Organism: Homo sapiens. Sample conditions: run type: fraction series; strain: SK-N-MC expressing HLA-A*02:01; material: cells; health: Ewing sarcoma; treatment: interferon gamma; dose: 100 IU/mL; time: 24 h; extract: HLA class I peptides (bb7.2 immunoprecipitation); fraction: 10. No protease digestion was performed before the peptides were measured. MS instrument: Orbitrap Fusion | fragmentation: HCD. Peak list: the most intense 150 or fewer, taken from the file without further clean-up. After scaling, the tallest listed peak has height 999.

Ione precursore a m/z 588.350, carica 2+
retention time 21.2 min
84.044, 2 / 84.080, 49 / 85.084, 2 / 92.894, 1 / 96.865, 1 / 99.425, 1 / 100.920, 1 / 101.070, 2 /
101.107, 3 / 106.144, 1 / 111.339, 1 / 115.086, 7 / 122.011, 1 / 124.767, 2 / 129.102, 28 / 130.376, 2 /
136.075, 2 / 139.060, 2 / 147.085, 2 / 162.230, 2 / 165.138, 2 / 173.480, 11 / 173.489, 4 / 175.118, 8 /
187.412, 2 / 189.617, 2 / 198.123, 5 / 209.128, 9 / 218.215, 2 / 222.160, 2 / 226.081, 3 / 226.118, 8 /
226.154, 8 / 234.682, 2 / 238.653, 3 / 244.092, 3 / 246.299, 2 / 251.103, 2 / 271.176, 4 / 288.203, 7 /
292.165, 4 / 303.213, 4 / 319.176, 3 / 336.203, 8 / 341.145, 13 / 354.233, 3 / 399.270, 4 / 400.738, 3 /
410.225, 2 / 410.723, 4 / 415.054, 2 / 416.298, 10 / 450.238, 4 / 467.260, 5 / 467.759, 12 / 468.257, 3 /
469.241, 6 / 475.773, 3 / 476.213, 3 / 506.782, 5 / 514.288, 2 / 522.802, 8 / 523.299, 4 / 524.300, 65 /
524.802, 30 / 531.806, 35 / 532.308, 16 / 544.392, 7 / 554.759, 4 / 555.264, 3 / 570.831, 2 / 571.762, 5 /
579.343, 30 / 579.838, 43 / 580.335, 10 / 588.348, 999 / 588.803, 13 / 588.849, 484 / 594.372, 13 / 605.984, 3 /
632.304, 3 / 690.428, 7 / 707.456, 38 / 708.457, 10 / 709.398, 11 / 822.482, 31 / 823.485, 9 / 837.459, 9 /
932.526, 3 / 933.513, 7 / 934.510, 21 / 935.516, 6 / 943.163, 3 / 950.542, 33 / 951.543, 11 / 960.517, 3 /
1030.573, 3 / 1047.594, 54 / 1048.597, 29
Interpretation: KPQDYKKRL - confident, 99%
Calculated mass: 1174.6822 Da
Explained intensity: 88%
Backbone bonds with an ion: 8 of 8
Source protein: Catenin beta-1 (CTNNB1, P35222)
Precursor neutral mass: 1174.685 Da
Order not shown by the fragments: none
Matched peaks: 84.044 immonium Q-NH3; 84.080 immonium K-NH3; 85.084 immonium K-NH3 isotope; 101.070 immonium Q; 101.107 a1; 136.075 immonium Y; 209.128 b2-NH3; 226.118 b4-H2O++; 226.154 b2; 244.092 int. QD; 271.176 y2-NH3; 288.203 y2; 292.165 int. YK; 336.203 b3-H2O; 341.145 int. PQD; 354.233 y5++; 399.270 y3-NH3; 416.298 y3; 467.260 y7-NH3++; 469.241 b4; 475.773 y7++; 514.288 b8-NH3++; 522.802 b8++; 523.299 b8++ isotope; 524.300 y8++; 524.802 y8++ isotope; 544.392 y4; 579.343 precursor-H2O++; 579.838 precursor-NH3++; 580.335 precursor-NH3++ isotope; 588.348 precursor++; 588.849 precursor++ isotope; 632.304 b5; 690.428 y5-NH3; 707.456 y5; 708.457 y5 isotope; 822.482 y6; 823.485 y6 isotope; 932.526 y7-H2O; 933.513 y7-NH3; 950.542 y7; 951.543 y7 isotope; 1030.573 y8-NH3; 1047.594 y8; 1048.597 y8 isotope